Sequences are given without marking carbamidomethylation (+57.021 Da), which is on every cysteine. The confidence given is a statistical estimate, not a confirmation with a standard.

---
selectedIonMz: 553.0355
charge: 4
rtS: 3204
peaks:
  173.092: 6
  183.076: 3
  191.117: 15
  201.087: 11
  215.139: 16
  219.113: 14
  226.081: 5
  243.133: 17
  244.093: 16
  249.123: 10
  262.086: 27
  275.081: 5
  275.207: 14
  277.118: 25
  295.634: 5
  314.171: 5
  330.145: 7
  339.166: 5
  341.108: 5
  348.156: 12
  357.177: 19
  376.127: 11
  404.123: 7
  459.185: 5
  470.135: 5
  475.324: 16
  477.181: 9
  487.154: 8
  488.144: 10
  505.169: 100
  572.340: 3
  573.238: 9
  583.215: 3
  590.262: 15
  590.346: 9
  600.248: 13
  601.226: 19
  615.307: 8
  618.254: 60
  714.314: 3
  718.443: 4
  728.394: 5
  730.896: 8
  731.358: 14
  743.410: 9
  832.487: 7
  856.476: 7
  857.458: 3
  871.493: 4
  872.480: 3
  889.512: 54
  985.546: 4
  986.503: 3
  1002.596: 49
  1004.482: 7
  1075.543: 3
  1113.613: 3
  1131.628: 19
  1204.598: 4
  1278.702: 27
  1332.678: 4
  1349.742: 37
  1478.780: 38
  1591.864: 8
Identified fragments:
y2 275.207
y4 475.324
y5 590.346
y6 718.443
y7 832.487
y8 889.512
y9 1002.596
y10 1131.628
y11 1278.702
y12 1349.742
y13 1478.780
y14 1591.864
b2 262.086
b3 376.127
b4 505.169
b5 618.254
y5-H2O 572.340
y8-H2O 871.493
y8-NH3 872.480
y10-H2O 1113.613
y13-H2O²⁺ 730.896
b4-H2O 487.154
b4-NH3 488.144
b5-H2O 600.248
b5-NH3 601.226
b6-NH3 714.314
a5 590.262
internal-EA-CO 173.092
internal-EA-H2O 183.076
internal-AF-CO 191.117
internal-EA 201.087
internal-EI-CO 215.139
internal-AF 219.113
internal-NE-H2O 226.081
internal-EI 243.133
internal-NE 244.093
internal-FE-CO 249.123
internal-CN 275.081
internal-FE 277.118
internal-IEA 314.171
internal-EAF-H2O 330.145
internal-NEI-H2O 339.166
internal-EAF 348.156
internal-NEI 357.177
internal-CNE 404.123
Best match: TCNEIIEAFELGNKDSLKK - almost certain, 99%
PTMs: only the fixed ones | Calculated mass: 2208.1096 Da | Explained intensity: 88% | Bonds covered: 15 of 18 | Protein match: Alpha-mannosidase (SMACR_00353, A0A8S8ZHH8) | Protein positions: 239-257 | Neutral mass: 2208.113 Da | Residues whose order the peaks leave open: T1-C2, S16-L17

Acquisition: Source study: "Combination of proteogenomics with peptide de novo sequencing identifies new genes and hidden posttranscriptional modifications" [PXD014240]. The analysed material came from Sordaria macrospora. The sample: strain: R19027 (wild type); genotype: wild type; genome: PRJNA391581; material: mycelium; time: 7 days; medium: BMM liquid medium; method: trypsin digestion, pH 8. Enzyme used for proteolysis: trypsin.